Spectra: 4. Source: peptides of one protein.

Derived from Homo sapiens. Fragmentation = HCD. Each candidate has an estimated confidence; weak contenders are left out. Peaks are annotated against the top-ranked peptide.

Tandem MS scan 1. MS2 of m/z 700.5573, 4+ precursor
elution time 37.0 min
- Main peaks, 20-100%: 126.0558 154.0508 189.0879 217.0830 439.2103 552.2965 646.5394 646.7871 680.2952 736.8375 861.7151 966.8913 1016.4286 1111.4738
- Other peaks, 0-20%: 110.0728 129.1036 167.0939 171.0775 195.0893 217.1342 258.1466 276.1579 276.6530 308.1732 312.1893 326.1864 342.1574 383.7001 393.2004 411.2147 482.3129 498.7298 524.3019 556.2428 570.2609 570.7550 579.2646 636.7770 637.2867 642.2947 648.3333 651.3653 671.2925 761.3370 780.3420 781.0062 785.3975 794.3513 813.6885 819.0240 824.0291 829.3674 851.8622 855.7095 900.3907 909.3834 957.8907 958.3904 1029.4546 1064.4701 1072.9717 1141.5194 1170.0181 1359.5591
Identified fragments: 110.0728 -> imm(H), 129.1036 -> y1-H2O+, 167.0939 -> internal-GH-CO, 189.0879 -> a2+, 195.0893 -> internal-GH, 217.0830 -> b2+, 258.1466 -> y2-H2O+, 276.1579 -> y2+, 308.1732 -> internal-GHL, 342.1574 -> internal-FGH, 393.2004 -> y6++, 439.2103 -> internal-PFGH, 552.2965 -> internal-PFGHL, 570.2609 -> y9-H2O++, 570.7550 -> y9-NH3++, 579.2646 -> y9++, 636.7770 -> y10++, 646.5394 -> y22++++, 646.7871 -> y22++++ isotope, 648.3333 -> y5+, 651.3653 -> internal-PFGHLV, 671.2925 -> y11-H2O++, 680.2952 -> y11++, 736.8375 -> y12++, 761.3370 -> y19+++, 780.3420 -> y20+++, 785.3975 -> y6+, 794.3513 -> y13++, 829.3674 -> y21+++, 851.8622 -> y14++, 861.7151 -> y22+++, 909.3834 -> y15++, 957.8907 -> y16-H2O++, 958.3904 -> y16-NH3++, 966.8913 -> y16++, 1016.4286 -> y17++, 1029.4546 -> y8+, 1064.4701 -> y18-NH3++, 1072.9717 -> y18++, 1170.0181 -> y20++
Likeliest peptide: SEPFGHLVDDDDISDQEDHRSEEK
Match probability: 99%
Could also be: none in contention

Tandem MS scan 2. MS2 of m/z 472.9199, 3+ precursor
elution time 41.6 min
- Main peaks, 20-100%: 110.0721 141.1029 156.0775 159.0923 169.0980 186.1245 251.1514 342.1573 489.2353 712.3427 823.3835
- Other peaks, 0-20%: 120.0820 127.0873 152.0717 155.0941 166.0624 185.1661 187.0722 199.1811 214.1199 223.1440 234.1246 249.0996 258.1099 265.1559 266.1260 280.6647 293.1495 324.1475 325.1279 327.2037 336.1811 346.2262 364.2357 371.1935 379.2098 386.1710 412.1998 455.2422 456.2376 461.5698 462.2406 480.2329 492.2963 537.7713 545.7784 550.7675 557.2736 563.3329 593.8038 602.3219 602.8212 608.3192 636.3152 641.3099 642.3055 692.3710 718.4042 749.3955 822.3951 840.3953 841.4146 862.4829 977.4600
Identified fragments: 110.0721 -> imm(H), 156.0775 -> y1+, 159.0923 -> imm(W), 186.1245 -> a2+, 187.0722 -> internal-GE, 214.1199 -> b2+, 251.1514 -> internal-LH, 258.1099 -> internal-AGE, 266.1260 -> internal-HQ, 280.6647 -> b5-NH3++, 324.1475 -> y2-H2O+, 327.2037 -> b3+, 342.1573 -> y2+, 364.2357 -> internal-LLH, 371.1935 -> internal-AGEI, 379.2098 -> internal-LHQ, 386.1710 -> internal-QAGE, 455.2422 -> y3+, 480.2329 -> y8-H2O++, 489.2353 -> y8++, 492.2963 -> internal-LLHQ, 545.7784 -> y9++, 593.8038 -> y10-NH3++, 602.3219 -> y10++, 602.8212 -> y10++ isotope, 641.3099 -> y5+, 712.3427 -> y6+, 822.3951 -> y7-H2O+, 823.3835 -> y7-NH3+, 840.3953 -> y7+, 977.4600 -> y8+
Likeliest peptide: NVLLHQAGEIWH
Match probability: 99%
Could also be: none in contention

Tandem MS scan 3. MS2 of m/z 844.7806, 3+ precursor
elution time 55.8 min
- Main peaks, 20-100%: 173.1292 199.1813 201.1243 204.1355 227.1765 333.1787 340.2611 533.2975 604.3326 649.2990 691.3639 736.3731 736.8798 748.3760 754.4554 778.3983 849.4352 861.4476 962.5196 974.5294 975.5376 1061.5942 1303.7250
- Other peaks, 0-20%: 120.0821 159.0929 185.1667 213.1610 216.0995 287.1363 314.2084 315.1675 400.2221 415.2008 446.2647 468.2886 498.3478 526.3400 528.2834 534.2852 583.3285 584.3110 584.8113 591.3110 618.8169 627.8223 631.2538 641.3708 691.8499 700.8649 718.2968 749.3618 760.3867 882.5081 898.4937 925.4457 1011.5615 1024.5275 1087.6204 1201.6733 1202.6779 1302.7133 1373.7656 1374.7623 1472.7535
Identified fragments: 159.0929 -> imm(W), 173.1292 -> internal-SL-CO, 185.1667 -> internal-VL-CO, 199.1813 -> a2+, 201.1243 -> internal-SL, 204.1355 -> y2+, 213.1610 -> internal-VL, 216.0995 -> internal-SQ, 227.1765 -> b2+, 287.1363 -> internal-SQA, 315.1675 -> y3-H2O+, 333.1787 -> y3+, 340.2611 -> b3+, 415.2008 -> internal-LWD, 446.2647 -> y4+, 498.3478 -> a4+, 526.3400 -> b4+, 528.2834 -> internal-LLWD, 533.2975 -> y5+, 604.3326 -> y6+, 641.3708 -> b5+, 691.3639 -> y7+, 754.4554 -> b6+, 760.3867 -> y8-H2O+, 778.3983 -> y8+, 849.4352 -> y9+, 882.5081 -> b7+, 962.5196 -> y10+, 1011.5615 -> b8+, 1061.5942 -> y11+
Likeliest peptide: ILLWDLQESSSQAVLASSASLEGK
Match probability: 99%
Could also be: none in contention

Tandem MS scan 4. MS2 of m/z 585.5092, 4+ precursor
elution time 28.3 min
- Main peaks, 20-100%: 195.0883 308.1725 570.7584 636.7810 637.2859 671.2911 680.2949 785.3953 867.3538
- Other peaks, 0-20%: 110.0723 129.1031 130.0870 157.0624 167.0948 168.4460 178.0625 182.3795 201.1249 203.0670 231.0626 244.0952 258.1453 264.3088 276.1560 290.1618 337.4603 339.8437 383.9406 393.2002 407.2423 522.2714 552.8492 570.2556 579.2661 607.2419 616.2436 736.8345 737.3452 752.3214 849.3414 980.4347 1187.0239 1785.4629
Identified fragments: 110.0723 -> imm(H), 129.1031 -> y1-H2O+, 130.0870 -> y1-NH3+, 167.0948 -> a2+, 195.0883 -> b2+, 201.1249 -> internal-IS, 203.0670 -> internal-SD, 231.0626 -> internal-DD, 244.0952 -> internal-DQ, 258.1453 -> y2-H2O+, 276.1560 -> y2+, 290.1618 -> b3-H2O+, 308.1725 -> b3+, 393.2002 -> y6++, 407.2423 -> b4+, 522.2714 -> b5+, 570.2556 -> y9-H2O++, 570.7584 -> y9-NH3++, 579.2661 -> y9++, 636.7810 -> y10++, 637.2859 -> y10++ isotope, 671.2911 -> y11-H2O++, 680.2949 -> y11++, 736.8345 -> y12++, 752.3214 -> b7+, 785.3953 -> y6+, 849.3414 -> b8-H2O+, 867.3538 -> b8+, 980.4347 -> b9+
Likeliest peptide: GHLVDDDDISDQEDHRSEEK
Match probability: 99%
Could also be: none in contention

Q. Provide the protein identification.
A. EARP and GARP complex-interacting protein 1 (EIPR1, Q53HC9).

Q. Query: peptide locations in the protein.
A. NVLLHQAGEIWH (58-69), ILLWDLQESSSQAVLASSASLEGK (159-182), SEPFGHLVDDDDISDQEDHRSEEK (307-330), GHLVDDDDISDQEDHRSEEK (311-330).

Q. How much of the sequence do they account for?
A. Residue count: 60 covered of 387 total (16%).